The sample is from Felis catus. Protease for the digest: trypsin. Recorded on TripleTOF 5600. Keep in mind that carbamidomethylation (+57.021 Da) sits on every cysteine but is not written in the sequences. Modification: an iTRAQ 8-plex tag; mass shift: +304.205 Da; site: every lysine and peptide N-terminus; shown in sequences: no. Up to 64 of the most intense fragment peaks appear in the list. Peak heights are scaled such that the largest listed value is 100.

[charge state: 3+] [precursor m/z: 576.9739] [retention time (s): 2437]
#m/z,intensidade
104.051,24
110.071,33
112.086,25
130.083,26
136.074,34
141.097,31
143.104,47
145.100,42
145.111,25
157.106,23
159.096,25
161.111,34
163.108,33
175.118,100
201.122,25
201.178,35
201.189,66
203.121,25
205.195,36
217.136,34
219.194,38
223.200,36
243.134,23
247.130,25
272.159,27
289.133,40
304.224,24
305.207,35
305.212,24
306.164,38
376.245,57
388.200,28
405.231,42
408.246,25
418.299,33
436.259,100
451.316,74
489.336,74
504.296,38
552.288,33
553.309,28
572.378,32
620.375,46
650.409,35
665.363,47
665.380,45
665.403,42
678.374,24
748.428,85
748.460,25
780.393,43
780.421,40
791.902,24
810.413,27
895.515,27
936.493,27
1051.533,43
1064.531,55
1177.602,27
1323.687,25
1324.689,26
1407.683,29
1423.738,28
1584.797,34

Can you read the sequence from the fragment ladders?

The 3+ precursor ion, m/z 576.9739, has neutral mass 1727.900 Da.

Start at 19.018 (water plus a proton) and follow the y series from the C-terminus:
y1 175.118: +156.100 = R
y2 306.164: +131.046 = M
y3 405.231: +99.067 = V
y4 552.288: +147.057 = F
y5 665.380: +113.092 = L/I
y6 780.421: +115.041 = D
y8 1051.533: +271.112 = a gap that fits D + R (order open)
Last y ion to MH+: 677.37 = an open gap

In the b series, reading runs from the N-terminus and begins at a proton (1.007):
b1 436.259: +435.252 = M with the terminal +304.21
b3 678.374: +242.115 = a gap that fits E + L/I, or N + Q (order open)
b ion 1064.531: +386.157 = an open gap
b ion 1177.602: +113.071 = L/I
b ion 1324.689: +147.087 = F
b ion 1423.738: +99.049 = V
Last b -> MH+ - H2O (whole peptide): 287.16 = a gap that fits M + R (order open)

That gives M<gap 242.115><gap 271.112>DLFVMR; these steps do not settle the rest. L stands for leucine or isoleucine, which have the same mass.

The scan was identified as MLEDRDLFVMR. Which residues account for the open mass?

The gap of 242.115 is LE, calculated 242.127.
The gap of 271.112 is DR, calculated 271.128.
The peptide's calculated mass is 1727.901 Da.

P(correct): 0.99
Peak assignments: {"175.118": "y1", "306.164": "y2", "405.231": "y3", "203.121": "y3²⁺", "552.288": "y4", "665.380": "y5", "780.421": "y6", "936.493": "y7", "1051.533": "y8", "436.259": "b1", "678.374": "b3", "1064.531": "b6", "1177.602": "b7", "1324.689": "b8", "1423.738": "b9", "289.133": "y2-NH3", "388.200": "y3-NH3", "104.051": "M immonium", "112.086": "R-NH3 immonium", "305.212": "whole tag"}